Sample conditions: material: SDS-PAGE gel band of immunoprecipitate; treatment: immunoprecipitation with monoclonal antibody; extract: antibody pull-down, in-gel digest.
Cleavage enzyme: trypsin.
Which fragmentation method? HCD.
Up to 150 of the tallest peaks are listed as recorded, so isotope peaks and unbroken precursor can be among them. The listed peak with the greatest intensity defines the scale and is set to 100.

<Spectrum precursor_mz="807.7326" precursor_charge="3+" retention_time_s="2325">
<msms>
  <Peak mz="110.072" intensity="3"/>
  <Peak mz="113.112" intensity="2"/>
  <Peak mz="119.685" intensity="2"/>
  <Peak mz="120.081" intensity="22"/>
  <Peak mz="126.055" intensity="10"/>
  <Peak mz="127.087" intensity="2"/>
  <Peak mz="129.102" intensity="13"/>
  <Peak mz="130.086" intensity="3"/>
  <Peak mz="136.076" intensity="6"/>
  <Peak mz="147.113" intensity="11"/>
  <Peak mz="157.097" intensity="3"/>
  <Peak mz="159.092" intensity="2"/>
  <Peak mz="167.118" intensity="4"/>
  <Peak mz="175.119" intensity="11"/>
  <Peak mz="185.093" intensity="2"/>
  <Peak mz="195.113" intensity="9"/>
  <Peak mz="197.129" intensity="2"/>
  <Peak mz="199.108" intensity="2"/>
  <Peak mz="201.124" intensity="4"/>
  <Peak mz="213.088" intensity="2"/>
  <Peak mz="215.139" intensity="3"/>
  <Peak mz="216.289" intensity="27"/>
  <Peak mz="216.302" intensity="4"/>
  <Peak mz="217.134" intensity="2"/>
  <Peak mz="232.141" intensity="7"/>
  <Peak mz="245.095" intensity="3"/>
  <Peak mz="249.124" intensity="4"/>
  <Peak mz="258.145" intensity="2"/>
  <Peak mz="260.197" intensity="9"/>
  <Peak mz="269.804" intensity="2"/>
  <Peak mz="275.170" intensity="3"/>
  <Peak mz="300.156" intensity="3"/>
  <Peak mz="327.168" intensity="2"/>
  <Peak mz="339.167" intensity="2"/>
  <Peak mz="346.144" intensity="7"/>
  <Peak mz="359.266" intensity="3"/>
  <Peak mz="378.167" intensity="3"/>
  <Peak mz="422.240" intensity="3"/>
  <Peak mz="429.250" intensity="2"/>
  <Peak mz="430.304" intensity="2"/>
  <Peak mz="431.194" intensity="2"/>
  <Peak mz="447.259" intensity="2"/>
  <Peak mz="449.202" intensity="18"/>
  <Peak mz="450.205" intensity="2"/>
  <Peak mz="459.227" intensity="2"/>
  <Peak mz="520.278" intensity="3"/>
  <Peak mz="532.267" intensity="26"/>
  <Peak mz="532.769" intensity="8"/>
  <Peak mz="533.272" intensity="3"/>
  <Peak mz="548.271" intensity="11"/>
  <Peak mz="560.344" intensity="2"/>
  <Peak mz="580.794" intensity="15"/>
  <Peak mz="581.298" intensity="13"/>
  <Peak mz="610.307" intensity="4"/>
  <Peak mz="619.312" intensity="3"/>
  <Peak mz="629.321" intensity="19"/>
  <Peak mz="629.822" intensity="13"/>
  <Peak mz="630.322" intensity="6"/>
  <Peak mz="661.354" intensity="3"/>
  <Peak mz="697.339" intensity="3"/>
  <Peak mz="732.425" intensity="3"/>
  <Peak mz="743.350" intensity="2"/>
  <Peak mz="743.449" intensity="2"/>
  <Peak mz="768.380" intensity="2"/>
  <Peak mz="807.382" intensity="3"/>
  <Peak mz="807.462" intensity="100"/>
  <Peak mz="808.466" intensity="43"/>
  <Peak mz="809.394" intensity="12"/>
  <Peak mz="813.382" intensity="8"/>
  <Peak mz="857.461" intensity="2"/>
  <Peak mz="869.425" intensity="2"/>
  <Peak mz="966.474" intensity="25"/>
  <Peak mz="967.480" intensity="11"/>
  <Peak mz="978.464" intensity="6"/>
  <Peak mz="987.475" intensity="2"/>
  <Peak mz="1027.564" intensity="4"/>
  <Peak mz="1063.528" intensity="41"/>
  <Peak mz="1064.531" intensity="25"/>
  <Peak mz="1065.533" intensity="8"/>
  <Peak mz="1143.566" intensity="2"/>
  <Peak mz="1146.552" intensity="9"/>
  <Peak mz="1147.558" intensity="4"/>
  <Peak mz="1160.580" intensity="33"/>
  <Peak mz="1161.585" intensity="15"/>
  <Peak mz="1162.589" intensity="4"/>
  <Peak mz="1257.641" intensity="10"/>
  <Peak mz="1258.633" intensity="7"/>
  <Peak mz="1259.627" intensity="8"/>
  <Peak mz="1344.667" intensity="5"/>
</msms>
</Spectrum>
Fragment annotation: 175.119 y(1), 610.307 y(5), 697.339 y(6), 768.380 y(7), 869.425 y(8), 966.474 y(9), 1063.528 y(10), 532.267 y(10)^2+, 1160.580 y(11), 580.794 y(11)^2+, 1257.641 y(12), 629.321 y(12)^2+, 1344.667 y(13), 459.227 b(4), 978.464 b(9), 1143.566 y(11)-17, 813.382 b(8)-18, 1146.552 b(11)-18, 157.097 int(SP-28), 167.118 int(PP-28), 185.093 int(SP), 195.113 int(PP), 199.108 int(TP), 245.095 int(PM[Oxidation]), 300.156 int(TPT), 346.144 int(PM[Oxidation]T), 619.312 int(PTSSFV), 110.072 imm(H), 120.081 imm(F), 532.769 y(10)^2+ isotope, 533.272 y(10)^2+ 2nd isotope, 581.298 y(11)^2+ isotope, 629.822 y(12)^2+ isotope, 630.322 y(12)^2+ 2nd isotope, 967.480 y(9) isotope, 1064.531 y(10) isotope, 1065.533 y(10) 2nd isotope, 1147.558 b(11)-18 isotope, 1161.585 y(11) isotope, 1162.589 y(11) 2nd isotope, 1258.633 y(12) isotope, 1259.627 y(12) 2nd isotope
Peptide candidates:
* IPM[Oxidation]TPTSSFVSPPPPTASPHSNR [0.99]
PTMs: oxidation on M3
Monoisotopic mass: 2420.1794 Da
Matched intensity: 53%
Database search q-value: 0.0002
Protein match: Interferon regulatory factor 2-binding protein 2 (IRF2BP2, Q7Z5L9)
Neutral mass: 2420.176 Da
Stretches of unproven order: I1-T4, P5-F9, P19-N22